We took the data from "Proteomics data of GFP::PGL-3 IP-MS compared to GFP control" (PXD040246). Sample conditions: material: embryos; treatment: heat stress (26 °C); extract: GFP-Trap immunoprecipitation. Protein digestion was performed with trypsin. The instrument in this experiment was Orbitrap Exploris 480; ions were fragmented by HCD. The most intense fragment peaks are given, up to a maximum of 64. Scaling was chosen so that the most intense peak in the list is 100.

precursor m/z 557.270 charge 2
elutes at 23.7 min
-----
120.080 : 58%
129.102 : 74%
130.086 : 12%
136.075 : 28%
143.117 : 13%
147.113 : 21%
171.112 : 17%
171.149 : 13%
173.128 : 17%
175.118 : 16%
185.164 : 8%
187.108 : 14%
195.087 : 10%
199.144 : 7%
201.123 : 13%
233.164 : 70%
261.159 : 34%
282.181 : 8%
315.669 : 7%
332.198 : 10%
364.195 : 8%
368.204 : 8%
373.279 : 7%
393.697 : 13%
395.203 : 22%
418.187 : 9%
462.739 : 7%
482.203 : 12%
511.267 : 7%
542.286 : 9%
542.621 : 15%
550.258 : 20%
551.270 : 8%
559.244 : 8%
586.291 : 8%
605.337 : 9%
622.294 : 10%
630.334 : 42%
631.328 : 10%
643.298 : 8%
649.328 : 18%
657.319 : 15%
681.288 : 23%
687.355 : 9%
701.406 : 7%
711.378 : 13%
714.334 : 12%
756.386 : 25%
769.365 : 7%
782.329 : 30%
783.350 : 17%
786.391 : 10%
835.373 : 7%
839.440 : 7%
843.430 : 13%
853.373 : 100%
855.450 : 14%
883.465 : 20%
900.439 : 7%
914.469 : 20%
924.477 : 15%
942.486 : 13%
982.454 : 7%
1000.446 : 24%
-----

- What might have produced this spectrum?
  1. IFATGNDGYR (99%)

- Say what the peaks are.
  y1 = 175.118, y3 = 395.203, y6 = 681.288, y7 = 782.329, y8 = 853.373, y9 = 1000.446, b2 = 261.159, b3 = 332.198, y8-H2O = 835.373, y8-H2O²⁺ = 418.187, y9-H2O = 982.454, b6-H2O = 586.291, a2 = 233.164, Imm-F = 120.080, Imm-Y = 136.075